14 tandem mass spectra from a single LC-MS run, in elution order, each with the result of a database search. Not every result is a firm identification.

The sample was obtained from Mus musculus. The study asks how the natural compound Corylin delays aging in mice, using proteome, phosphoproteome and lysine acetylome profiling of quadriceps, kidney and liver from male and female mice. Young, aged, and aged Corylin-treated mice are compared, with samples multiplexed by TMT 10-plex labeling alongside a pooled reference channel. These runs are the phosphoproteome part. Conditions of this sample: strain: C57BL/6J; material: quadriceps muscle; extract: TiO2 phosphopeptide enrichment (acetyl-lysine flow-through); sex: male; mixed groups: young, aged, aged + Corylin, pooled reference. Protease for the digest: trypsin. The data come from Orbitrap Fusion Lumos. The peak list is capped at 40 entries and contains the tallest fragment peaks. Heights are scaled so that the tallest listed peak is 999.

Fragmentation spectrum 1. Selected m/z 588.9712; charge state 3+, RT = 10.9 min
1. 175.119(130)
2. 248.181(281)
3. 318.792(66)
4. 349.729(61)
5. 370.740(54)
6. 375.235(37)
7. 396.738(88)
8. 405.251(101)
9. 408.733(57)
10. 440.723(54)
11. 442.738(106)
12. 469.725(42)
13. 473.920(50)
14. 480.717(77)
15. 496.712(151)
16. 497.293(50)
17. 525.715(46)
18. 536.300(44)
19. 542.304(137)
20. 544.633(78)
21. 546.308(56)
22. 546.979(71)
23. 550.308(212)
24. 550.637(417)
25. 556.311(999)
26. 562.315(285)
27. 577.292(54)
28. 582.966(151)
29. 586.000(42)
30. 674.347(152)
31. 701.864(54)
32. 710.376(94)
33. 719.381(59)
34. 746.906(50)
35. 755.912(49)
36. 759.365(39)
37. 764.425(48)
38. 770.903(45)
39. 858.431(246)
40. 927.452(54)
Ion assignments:
y1+ 175.12
b4++ 370.74
b5-H3PO4++ 405.25
b7-H3PO4++ 497.29
p-H3PO4+++ 556.31
y5+ 577.29
p-H2O+++ 582.97
y6+ 674.35
b12-H3PO4++ 746.91
y8+ 858.43
y9-H3PO4+ 927.45
Best candidate: (tmt)-TRPRS(ph)PSPVSSER
Reliability: 90%
Runners-up: n/a
Elemental formula: C67[13C]4H123N23[15N]O26P
Bond coverage: 5 of 12

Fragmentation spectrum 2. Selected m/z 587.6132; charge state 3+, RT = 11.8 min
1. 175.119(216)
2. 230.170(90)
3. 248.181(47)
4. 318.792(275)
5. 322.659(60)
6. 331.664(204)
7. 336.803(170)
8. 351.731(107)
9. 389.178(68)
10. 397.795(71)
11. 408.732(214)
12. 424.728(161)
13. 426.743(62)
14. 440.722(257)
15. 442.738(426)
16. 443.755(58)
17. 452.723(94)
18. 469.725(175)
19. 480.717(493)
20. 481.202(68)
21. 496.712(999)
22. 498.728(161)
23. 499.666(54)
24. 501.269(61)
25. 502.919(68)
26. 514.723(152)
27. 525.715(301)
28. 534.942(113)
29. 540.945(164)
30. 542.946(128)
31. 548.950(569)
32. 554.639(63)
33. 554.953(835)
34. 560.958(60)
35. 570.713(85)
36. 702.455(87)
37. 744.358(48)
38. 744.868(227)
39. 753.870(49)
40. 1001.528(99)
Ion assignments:
y1+ 175.12
cleaved tag 230.17
y5-H2O++ 322.66
y5++ 331.66
b2++ 351.73
y6++ 389.18
b4-H3PO4++ 443.76
y8-H3PO4++ 481.20
b5-H3PO4++ 501.27
p-H3PO4+++ 554.95
b2+ 702.46
b9-H3PO4++ 744.87
b5-H3PO4+ 1001.53
Best candidate: (tmt)-K(tmt)DS(ph)DDERSDR
Reliability: 90%
Runners-up: n/a
Elemental formula: C61[13C]8H116N19[15N]2O30P
Bond coverage: 4 of 9

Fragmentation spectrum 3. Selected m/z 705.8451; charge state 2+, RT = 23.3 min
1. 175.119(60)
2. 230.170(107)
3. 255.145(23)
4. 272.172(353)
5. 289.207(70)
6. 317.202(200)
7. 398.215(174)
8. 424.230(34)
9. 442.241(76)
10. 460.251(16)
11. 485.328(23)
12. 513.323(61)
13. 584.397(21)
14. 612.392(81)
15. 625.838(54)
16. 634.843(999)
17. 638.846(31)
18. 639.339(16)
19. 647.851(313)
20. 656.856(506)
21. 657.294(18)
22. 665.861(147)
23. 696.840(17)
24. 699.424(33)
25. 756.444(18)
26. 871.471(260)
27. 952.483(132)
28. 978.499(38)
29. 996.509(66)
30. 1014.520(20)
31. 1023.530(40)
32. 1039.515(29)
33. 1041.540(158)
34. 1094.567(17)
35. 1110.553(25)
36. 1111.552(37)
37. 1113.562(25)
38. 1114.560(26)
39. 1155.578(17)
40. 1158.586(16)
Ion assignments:
y1+ 175.12
cleaved tag 230.17
y2-NH3+ 255.15
y2+ 272.17
a1+ 289.21
b1+ 317.20
y4-H3PO4+ 442.24
a3+ 485.33
b3+ 513.32
a4+ 584.40
b4+ 612.39
p-H3PO4++ 656.86
p-H2O++ 696.84
b5+ 699.42
b6+ 756.44
b7+ 871.47
y10-H3PO4+ 996.51
b9-H3PO4+ 1041.54
Best candidate: (tmt)-SPVVSGDTS(ph)PR
Reliability: 98%
Runners-up: n/a
Elemental formula: C53[13C]4H97N15[15N]O23P
Bond coverage: 8 of 10

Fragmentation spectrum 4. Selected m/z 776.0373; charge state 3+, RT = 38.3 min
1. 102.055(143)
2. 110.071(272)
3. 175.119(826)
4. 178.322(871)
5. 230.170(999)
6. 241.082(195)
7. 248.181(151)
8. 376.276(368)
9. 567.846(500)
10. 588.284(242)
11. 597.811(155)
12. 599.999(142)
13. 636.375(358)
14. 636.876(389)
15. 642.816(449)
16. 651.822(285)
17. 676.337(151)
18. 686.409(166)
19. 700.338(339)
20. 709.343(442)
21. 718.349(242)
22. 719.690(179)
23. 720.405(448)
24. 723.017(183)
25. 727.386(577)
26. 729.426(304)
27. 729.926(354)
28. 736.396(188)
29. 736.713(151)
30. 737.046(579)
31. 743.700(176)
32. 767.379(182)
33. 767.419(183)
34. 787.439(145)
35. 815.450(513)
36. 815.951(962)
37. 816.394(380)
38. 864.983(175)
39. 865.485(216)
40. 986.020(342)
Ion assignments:
a1+ 102.06
imm H 110.07
y1+ 175.12
cleaved tag 230.17
b2-H2O+ 241.08
y8++ 567.85
y9++ 636.38
y9++ isotope 636.88
y6+ 720.41
y11++ 729.43
y11++ isotope 729.93
y13++ 815.45
y13++ isotope 815.95
y14++ 864.98
y14++ isotope 865.49
Best candidate: (ac)-SEGDS(ph)VGDSVHGK(tmt)PSVVYR
Reliability: 50%
Runners-up: (ac)-S(ph)EGDSVGDSVHGK(tmt)PSVVYR, 40%
Too few site-determining ions to place the modification firmly.

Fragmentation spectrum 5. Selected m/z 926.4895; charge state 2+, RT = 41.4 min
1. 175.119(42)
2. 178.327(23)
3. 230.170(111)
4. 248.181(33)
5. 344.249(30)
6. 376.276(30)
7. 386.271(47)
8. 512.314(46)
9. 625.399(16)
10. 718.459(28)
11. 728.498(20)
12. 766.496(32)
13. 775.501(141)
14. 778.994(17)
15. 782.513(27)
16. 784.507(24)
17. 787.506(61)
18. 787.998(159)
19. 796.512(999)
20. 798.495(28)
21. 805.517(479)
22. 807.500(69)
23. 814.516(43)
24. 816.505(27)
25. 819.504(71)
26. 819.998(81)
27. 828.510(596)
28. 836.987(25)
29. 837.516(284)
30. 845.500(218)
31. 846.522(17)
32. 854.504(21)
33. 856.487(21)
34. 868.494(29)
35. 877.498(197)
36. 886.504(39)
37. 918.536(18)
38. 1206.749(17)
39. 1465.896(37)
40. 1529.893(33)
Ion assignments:
y1+ 175.12
cleaved tag 230.17
b1+ 386.27
b3-H3PO4+ 512.31
b4-H3PO4+ 625.40
y4-CH4SO+ 728.50
p-H3PO4++ 877.50
y6-H3PO4+ 918.54
Best candidate: (tmt)-RGS(ph)LLGS(ph)M(ox)K(tmt)LR
Reliability: 90%
Runners-up: n/a
Elemental formula: C67[13C]8H138N20[15N]2O25P2S
Bond coverage: 2 of 10

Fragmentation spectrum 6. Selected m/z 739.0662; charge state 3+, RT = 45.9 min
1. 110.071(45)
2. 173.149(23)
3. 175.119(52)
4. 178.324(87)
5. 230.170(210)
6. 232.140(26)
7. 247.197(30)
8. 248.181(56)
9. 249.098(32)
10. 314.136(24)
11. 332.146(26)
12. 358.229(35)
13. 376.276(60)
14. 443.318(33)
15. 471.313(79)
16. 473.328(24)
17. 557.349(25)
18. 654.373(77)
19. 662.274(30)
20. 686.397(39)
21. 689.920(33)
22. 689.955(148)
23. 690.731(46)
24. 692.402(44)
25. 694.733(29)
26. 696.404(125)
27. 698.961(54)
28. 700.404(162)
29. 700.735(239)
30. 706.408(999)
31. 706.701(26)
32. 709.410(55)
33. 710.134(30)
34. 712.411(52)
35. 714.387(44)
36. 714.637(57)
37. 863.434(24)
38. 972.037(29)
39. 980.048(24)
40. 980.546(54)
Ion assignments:
y1+ 175.12
cleaved tag 230.17
a3+ 473.33
p-H3PO4+++ 706.41
b15-H3PO4++ 972.04
Best candidate: (tmt)-SALSSSLRDLS(ph)EAGK(tmt)R
Reliability: 15%
Runners-up: (tmt)-S(ph)ALSSSLRDLSEAGK(tmt)R, 10%; (tmt)-SALS(ph)SSLRDLSEAGK(tmt)R, 10%; (tmt)-SALSS(ph)SLRDLSEAGK(tmt)R, 10%; something else, 55%
Too few site-determining ions to place the modification firmly.

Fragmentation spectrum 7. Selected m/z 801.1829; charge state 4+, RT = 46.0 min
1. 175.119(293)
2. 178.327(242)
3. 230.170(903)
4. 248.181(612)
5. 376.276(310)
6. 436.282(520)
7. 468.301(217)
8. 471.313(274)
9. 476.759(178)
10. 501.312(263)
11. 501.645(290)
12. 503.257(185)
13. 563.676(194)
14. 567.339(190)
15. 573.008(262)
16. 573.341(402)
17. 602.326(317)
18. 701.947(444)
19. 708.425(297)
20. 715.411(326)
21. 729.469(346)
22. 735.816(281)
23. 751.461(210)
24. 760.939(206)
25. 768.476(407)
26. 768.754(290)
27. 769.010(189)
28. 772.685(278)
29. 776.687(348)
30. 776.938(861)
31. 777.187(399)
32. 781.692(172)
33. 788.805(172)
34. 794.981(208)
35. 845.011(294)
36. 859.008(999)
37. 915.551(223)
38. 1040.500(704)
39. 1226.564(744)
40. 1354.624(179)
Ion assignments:
cleaved tag 230.17
y1+ 376.28
y5++ 436.28
b3+ 471.31
b6-H3PO4+ 708.43
p-H3PO4++++ 776.69
p-H3PO4++++ isotope 776.94
p-H3PO4++++ 2nd isotope 777.19
Best candidate: (tmt)-GIAPAS(ph)PM(ox)LGNAGNPNK(tmt)ADIPERK(tmt)
Reliability: 60%
Runners-up: something else, 40%

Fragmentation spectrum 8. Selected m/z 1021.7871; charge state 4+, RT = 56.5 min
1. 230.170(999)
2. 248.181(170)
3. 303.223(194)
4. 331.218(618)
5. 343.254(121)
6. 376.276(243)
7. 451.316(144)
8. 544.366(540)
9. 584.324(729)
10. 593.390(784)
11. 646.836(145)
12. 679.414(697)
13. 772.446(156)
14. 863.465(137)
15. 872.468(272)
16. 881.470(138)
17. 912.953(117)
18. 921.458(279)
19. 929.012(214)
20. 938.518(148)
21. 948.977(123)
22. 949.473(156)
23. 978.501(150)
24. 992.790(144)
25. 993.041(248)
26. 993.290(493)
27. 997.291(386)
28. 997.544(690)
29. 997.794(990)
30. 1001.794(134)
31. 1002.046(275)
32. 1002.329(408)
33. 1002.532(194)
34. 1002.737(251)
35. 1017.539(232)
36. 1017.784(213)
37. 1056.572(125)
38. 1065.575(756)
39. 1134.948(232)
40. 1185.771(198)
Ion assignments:
cleaved tag 230.17
a1+ 303.22
b1+ 331.22
y1+ 376.28
y4++ 451.32
y3+ 544.37
b4-H3PO4+ 584.32
y7++ 593.39
b8-H2O++ 646.84
y9++ 679.41
y11++ 772.45
b13-H3PO4++ 872.47
b13-NH3++ 912.95
b13++ 921.46
b14-H3PO4++ 929.01
p-H3PO4++++ 997.29
p-H3PO4++++ isotope 997.54
p-H3PO4++++ 2nd isotope 997.79
p-NH3++++ 1017.54
p-NH3++++ isotope 1017.78
b17-H3PO4++ 1056.57
y17++ 1065.58
y27+++ 1134.95
y7+ 1185.77
Best candidate: (tmt)-TPSS(ph)PSK(tmt)SPASFEIPASTTEADGDGLNK(tmt)PAK(tmt)
Reliability: 55%
Runners-up: (tmt)-TPS(ph)SPSK(tmt)SPASFEIPASTTEADGDGLNK(tmt)PAK(tmt), 15%; (tmt)-TPSSPSK(tmt)S(ph)PASFEIPASTTEADGDGLNK(tmt)PAK(tmt), 10%; something else, 20%
Too few site-determining ions to place the modification firmly.

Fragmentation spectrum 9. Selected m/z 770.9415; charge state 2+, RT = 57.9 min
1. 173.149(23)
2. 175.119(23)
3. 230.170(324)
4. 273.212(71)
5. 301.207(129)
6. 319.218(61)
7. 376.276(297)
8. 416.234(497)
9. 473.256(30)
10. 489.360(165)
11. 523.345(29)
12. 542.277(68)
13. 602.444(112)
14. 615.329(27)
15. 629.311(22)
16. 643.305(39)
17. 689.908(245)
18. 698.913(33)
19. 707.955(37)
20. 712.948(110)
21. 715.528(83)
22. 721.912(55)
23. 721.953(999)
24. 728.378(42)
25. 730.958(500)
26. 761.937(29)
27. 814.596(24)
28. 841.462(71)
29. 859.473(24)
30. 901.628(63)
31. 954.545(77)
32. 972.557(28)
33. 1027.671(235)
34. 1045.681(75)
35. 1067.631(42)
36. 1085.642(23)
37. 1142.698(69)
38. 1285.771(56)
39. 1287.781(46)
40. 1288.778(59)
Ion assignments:
cleaved tag 230.17
a1+ 273.21
b1+ 301.21
y1+ 376.28
b2+ 416.23
b3+ 473.26
y2+ 489.36
b4-H3PO4+ 542.28
y3+ 602.44
b5-H3PO4+ 629.31
y4+ 715.53
p-H3PO4++ 721.95
b6-H3PO4+ 728.38
p-H2O++ 761.94
y5+ 814.60
b7-H3PO4+ 841.46
y6+ 901.63
b8-H3PO4+ 954.55
y8-H3PO4+ 1027.67
b9-H3PO4+ 1067.63
y9-H3PO4+ 1142.70
Best candidate: (tmt)-ADGS(ph)SVLIIK(tmt)
Reliability: 98%
Runners-up: n/a
Elemental formula: C60[13C]8H120N13[15N]2O22P
Bond coverage: 9 of 9

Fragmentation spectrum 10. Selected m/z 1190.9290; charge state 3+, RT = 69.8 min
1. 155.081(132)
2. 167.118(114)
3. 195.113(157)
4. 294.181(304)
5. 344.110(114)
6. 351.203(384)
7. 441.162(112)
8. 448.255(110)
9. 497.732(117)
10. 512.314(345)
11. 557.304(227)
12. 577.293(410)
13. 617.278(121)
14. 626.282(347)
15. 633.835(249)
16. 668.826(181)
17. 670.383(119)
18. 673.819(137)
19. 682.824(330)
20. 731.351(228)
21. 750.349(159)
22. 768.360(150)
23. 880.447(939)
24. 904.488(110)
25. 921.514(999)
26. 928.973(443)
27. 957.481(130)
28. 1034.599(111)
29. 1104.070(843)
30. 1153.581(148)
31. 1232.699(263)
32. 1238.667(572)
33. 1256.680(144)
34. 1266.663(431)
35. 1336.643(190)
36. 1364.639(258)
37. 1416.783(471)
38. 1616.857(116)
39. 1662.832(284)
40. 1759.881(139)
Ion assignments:
internal-GP 155.08
internal-PP-CO 167.12
internal-PP 195.11
internal-PPV 294.18
internal-PPC(mmts) 344.11
internal-PPVG 351.20
internal-PPPC(mmts) 441.16
internal-PPVGP 448.26
b7++ 497.73
b3-H3PO4+ 512.31
y5+ 557.30
b10-H3PO4++ 577.29
b10-H2O++ 617.28
b10++ 626.28
b11-H3PO4++ 633.84
y6+ 670.38
b11-H2O++ 673.82
b11++ 682.82
b12++ 731.35
b5-H2O+ 750.35
b5+ 768.36
y17++ 880.45
y9-NH3+ 904.49
y9+ 921.51
y18++ 928.97
y19++ 957.48
y10+ 1034.60
y22++ 1104.07
b10-H3PO4+ 1153.58
y12+ 1232.70
b11-H3PO4+ 1266.66
a11+ 1336.64
b11+ 1364.64
y14+ 1416.78
b15-H3PO4+ 1616.86
y16+ 1662.83
y17+ 1759.88
Best candidate: (tmt)-RGS(ph)GTPEAEGLPPVGPPPC(mmts)PSPTLPGPLPTPSR
Reliability: 85%
Runners-up: (tmt)-RGSGT(ph)PEAEGLPPVGPPPC(mmts)PSPTLPGPLPTPSR, 15%
Too few site-determining ions to place the modification firmly.
Elemental formula: C151[13C]4H250N40[15N]O49PS2
Bond coverage: 15 of 32

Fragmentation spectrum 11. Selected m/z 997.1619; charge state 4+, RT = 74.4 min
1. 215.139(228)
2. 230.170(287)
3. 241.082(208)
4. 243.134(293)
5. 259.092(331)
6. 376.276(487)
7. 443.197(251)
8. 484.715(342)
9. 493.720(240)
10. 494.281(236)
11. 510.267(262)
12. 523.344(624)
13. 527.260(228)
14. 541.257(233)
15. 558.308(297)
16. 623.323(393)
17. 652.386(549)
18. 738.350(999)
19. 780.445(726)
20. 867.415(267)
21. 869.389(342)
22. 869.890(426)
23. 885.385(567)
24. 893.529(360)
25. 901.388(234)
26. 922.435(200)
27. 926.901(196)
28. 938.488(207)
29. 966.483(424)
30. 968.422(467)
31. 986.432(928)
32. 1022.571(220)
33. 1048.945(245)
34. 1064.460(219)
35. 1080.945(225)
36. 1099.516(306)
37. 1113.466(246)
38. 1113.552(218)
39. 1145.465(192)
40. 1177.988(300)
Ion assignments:
cleaved tag 230.17
b2+ 494.28
b3+ 623.32
b4+ 738.35
b5+ 885.39
y14-H3PO4++ 901.39
b6-CH4SO+ 922.44
b6-H2O+ 968.42
b6+ 986.43
b7+ 1099.52
Best candidate: (tmt)-TYEDM(ox)TLEELEENEDEFS(ph)EEDERAIEM(ox)YR
Reliability: 75%
Runners-up: (tmt)-TYEDM(ox)TLEELEENEDEFSEEDERAIEM(ox)Y(ph)R, 10%
Too few site-determining ions to place the modification firmly.

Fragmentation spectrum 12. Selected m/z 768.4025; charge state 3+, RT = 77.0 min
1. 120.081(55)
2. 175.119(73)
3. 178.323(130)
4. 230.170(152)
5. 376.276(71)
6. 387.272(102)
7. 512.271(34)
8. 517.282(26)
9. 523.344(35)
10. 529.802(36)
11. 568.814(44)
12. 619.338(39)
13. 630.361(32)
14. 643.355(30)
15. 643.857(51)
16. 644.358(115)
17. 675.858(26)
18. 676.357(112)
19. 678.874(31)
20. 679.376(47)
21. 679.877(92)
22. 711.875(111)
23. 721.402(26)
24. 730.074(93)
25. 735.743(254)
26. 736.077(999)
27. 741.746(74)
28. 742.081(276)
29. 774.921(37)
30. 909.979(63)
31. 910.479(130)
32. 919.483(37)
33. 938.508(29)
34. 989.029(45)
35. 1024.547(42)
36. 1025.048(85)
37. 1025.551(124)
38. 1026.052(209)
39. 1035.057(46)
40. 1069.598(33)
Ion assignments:
y1+ 175.12
cleaved tag 230.17
y3+ 387.27
b5++ 512.27
b3+ 517.28
b6++ 568.81
b7++ 619.34
p-H3PO4+++ 735.74
b13-H3PO4++ 909.98
b13-H3PO4++ isotope 910.48
y10-H3PO4+ 1069.60
Best candidate: (tmt)-TGEC(mmts)K(tmt)ITLS(ph)QVGDVLR
Reliability: 85%
Runners-up: something else, 15%
Elemental formula: C89[13C]8H170N23[15N]2O32PS2
Bond coverage: 6 of 15

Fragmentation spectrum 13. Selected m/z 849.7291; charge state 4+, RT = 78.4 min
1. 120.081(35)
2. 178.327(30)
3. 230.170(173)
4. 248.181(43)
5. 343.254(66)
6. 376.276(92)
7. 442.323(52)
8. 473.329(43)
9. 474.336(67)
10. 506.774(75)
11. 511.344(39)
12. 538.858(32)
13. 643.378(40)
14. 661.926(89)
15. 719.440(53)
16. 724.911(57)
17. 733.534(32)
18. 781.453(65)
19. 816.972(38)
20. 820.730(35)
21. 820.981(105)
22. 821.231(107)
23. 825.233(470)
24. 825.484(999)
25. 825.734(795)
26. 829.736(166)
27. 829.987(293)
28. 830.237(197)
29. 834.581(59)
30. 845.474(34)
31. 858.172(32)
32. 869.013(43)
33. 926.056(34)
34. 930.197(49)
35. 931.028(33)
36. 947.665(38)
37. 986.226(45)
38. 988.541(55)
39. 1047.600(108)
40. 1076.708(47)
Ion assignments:
imm F 120.08
cleaved tag 230.17
b1+ 343.25
y1+ 376.28
b2+ 442.32
y4++ 474.34
b3-H3PO4+ 511.34
y5++ 538.86
b8-H3PO4++ 643.38
y7++ 661.93
y8++ 719.44
b9-H3PO4++ 724.91
y2+ 733.53
b10-H3PO4++ 781.45
b11-H3PO4++ 816.97
p-H3PO4++++ 825.23
p-H3PO4++++ isotope 825.48
p-H3PO4++++ 2nd isotope 825.73
y3+ 834.58
p-NH3++++ 845.47
y11++ 869.01
b13-H3PO4++ 931.03
y4+ 947.67
b14-H3PO4++ 988.54
y5+ 1076.71
Best candidate: (tmt)-LVS(ph)SESK(tmt)NYIALDDFVELTK(tmt)K(tmt)
Reliability: 65%
Runners-up: (tmt)-LVSS(ph)ESK(tmt)NYIALDDFVELTK(tmt)K(tmt), 20%; (tmt)-LVSSES(ph)K(tmt)NYIALDDFVELTK(tmt)K(tmt), 10%
Too few site-determining ions to place the modification firmly.

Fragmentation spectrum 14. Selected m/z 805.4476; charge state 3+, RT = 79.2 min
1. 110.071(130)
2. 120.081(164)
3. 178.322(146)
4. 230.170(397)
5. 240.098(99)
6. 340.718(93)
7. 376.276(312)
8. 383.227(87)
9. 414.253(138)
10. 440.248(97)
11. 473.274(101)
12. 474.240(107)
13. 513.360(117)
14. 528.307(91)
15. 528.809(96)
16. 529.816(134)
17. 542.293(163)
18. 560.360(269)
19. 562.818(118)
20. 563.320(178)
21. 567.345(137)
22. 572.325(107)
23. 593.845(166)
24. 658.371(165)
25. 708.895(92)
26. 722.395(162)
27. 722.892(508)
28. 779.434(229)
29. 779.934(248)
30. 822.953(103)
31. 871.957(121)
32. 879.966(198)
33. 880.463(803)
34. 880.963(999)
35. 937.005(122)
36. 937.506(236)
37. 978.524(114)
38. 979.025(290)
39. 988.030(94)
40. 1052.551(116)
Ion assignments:
imm H 110.07
imm F 120.08
cleaved tag 230.17
b4++ 340.72
y1+ 376.28
b5++ 414.25
b7++ 528.31
b7++ isotope 528.81
y3+ 560.36
b8-H2O++ 562.82
b3+ 567.35
Best candidate: (tmt)-SIHLFIDSLLNEENPSK(tmt)
Reliability: 90%
Runners-up: n/a
Elemental formula: C103[13C]8H178N24[15N]2O33
Bond coverage: 6 of 16